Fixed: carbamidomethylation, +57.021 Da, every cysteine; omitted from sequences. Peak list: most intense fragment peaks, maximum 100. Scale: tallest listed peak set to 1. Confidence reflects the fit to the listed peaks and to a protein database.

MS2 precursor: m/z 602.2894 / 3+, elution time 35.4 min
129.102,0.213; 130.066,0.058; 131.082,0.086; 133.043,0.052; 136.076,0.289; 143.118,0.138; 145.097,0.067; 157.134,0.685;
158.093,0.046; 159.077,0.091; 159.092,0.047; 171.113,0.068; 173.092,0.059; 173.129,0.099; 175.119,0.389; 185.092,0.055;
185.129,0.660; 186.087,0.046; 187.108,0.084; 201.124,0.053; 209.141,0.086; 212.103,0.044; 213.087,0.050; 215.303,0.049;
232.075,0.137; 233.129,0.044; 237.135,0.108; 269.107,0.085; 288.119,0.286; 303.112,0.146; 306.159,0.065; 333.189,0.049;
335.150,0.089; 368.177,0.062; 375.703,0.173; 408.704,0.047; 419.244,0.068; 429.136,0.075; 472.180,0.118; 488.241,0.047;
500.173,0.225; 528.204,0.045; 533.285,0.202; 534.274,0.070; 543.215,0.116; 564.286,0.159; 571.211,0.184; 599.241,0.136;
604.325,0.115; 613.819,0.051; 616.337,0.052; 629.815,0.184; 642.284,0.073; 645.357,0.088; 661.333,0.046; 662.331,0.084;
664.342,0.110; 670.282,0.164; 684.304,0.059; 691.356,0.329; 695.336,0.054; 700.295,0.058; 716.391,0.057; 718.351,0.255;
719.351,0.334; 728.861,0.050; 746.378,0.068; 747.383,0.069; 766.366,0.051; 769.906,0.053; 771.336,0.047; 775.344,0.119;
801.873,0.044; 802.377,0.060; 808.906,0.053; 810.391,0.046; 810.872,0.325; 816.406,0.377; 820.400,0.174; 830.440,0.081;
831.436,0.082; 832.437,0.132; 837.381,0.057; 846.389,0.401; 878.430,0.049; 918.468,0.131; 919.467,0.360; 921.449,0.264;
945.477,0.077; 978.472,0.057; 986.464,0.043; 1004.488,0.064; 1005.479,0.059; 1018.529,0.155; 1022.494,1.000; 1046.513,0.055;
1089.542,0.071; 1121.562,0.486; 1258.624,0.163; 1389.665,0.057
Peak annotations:
- 175.119: y1
- 306.159: y2
- 419.244: y3
- 533.285: y4
- 604.325: y5
- 691.356: y6
- 820.400: y7
- 921.449: y8
- 1022.494: y9
- 1121.562: y10
- 1258.624: y11
- 629.815: y11^2
- 1389.665: y12
- 695.336: y12^2
- 775.344: y13^2
- 810.872: y14^2
- 846.389: y15^2
- 185.129: b2
- 158.093: y1-17
- 1004.488: y9-18
- 837.381: y15-18^2
- 157.134: a2
- 173.129: internal VT-28
- 186.087: internal AN
- 201.124: internal VT
- 209.141: internal HV-28
- 232.075: internal AC
- 237.135: internal HV
- 269.107: internal MH
- 288.119: internal ESA
- 303.112: internal AAC
- 368.177: internal MHV
- 429.136: internal CMH
- 500.173: internal ACMH
- 528.204: internal CMHV
- 133.043: imm. C(cam)
Candidate peptides:
  IAACMHVTTESANLMR: near certain, 99%
Formula: C73H125N23O24S3
Mass error: +1.9 ppm
Explained intensity: 54%
Backbone bonds with an ion: 15 of 15
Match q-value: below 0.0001
Protein: Adenosylhomocysteinase (ahcY, Q0RR77)
Position in protein: 68-83
Organism: Frankia alni
Order not fixed by the main ion series: none
Another precursor seems to contribute: SATDNAEDLIR (2+, m/z 602.79): b2 159.077, y5 645.357, y6 716.391, y7 830.440, y9 1046.513

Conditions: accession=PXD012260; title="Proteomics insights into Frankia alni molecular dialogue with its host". The origin of the sample is Frankia alni ACN14a. Conditions of this sample: strain: ACN14a. Proteolytic enzyme: trypsin. MS used: Q Exactive.